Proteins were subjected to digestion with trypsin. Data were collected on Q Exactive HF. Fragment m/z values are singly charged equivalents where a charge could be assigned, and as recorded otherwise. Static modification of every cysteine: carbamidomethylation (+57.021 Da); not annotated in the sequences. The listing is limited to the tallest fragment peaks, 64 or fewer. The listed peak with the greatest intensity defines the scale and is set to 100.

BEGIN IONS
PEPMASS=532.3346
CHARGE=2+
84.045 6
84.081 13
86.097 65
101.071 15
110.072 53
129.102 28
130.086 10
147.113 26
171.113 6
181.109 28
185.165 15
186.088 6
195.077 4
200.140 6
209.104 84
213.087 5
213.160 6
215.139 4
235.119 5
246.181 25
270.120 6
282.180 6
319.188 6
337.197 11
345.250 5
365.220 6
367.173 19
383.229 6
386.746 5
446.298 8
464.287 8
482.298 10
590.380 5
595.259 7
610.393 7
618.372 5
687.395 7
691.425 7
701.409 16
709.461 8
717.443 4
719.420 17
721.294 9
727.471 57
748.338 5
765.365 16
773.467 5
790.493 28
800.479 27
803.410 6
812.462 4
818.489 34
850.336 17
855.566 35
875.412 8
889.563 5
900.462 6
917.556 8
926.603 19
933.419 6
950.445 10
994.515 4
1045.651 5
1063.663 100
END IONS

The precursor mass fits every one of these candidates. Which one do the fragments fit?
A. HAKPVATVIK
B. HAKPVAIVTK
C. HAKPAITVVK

HAKPAITVVK, labeled C. Matched ions (b and y): 7 for A, 8 for B and 13 for C.

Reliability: very high
Matched peaks:
ion	m/z
y1	147.113
y2	246.181
y3	345.250
y4	446.298
y7	727.471
y8	855.566
y9	926.603
b2	209.104
b3	337.197
b6	618.372
b7	719.420
b8	818.489
b9	917.556
y1-H2O	129.102
y1-NH3	130.086
y7-H2O	709.461
b3-H2O	319.188
b7-H2O	701.409
b8-H2O	800.479
a2	181.109
a6	590.380
a7	691.425
a8	790.493
a9	889.563
prec	1063.663
int. AK	200.140
int. IT	215.139
int. PAI	282.180
int. PAIT	383.229
int. PAITV	482.298
imm. K-NH3	84.081
imm. L/I	86.097
imm. H	110.072